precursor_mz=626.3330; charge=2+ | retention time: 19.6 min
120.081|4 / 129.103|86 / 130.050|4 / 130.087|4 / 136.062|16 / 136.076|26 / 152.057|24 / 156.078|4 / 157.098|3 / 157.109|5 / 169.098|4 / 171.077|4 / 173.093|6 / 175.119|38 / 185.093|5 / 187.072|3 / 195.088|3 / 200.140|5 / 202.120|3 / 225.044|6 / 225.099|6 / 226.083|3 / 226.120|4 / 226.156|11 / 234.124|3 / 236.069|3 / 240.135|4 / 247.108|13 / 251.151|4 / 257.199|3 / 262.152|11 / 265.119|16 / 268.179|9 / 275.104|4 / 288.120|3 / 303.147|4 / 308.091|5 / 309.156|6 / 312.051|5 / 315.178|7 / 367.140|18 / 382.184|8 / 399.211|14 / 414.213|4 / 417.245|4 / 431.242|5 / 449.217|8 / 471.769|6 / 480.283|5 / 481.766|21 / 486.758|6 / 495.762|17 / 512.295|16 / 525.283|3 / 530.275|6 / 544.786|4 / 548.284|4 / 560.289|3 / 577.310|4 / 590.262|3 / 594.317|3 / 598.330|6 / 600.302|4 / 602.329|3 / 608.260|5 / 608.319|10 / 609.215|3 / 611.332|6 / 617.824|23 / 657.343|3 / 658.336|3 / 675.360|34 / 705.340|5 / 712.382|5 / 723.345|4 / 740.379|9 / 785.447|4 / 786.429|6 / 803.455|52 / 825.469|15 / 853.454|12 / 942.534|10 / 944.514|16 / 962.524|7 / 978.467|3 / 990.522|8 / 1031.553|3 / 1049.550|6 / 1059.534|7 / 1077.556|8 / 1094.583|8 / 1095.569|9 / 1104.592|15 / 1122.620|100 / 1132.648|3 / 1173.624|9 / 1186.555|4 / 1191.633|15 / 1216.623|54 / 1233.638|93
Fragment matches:
175.119 → y1
262.152 → y2
399.211 → y3
512.295 → y4
675.360 → y5
803.455 → y6
480.283 → y7(2+)
1122.620 → y8
449.217 → b3
577.310 → b4
740.379 → b5
853.454 → b6
990.522 → b7
495.762 → b7(2+)
1077.556 → b8
157.109 → y1-H2O
382.184 → y3-NH3
657.343 → y5-H2O
658.336 → y5-NH3
785.447 → y6-H2O
786.429 → y6-NH3
942.534 → y7-NH3
471.769 → y7-NH3(2+)
275.104 → b2-H2O
560.289 → b4-NH3
723.345 → b5-NH3
486.758 → b7-H2O(2+)
1059.534 → b8-H2O
530.275 → b8-H2O(2+)
265.119 → a2
712.382 → a5
825.469 → a6
962.524 → a7
1049.550 → a8
617.824 → parent-NH3(2+)
225.099 → internal HS
251.151 → internal IH
414.213 → internal YIH
611.332 → internal YRKY
136.076 → Y immonium
Candidate peptides: {"EYRKYIHSR": "high, 99%"}
Modified residues: none | Molecular formula: C56H86N18O15 | Intensity explained: 47% | Cleavages seen: 8 of 8 | Protein: Rho-related BTB domain-containing protein 3 (RHOBTB3, O94955) | Organism: Homo sapiens | Order not fixed by the main ion series: none

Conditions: In terms of species, the sample is from Homo sapiens. Experimental condition: material: lung tumor tissue; clinical group: non-small cell lung carcinoma; extract: MHC class I immunoprecipitation (W6/32), eluted peptides. The peptides were analyzed without enzymatic digestion. Spectra from orbitrap.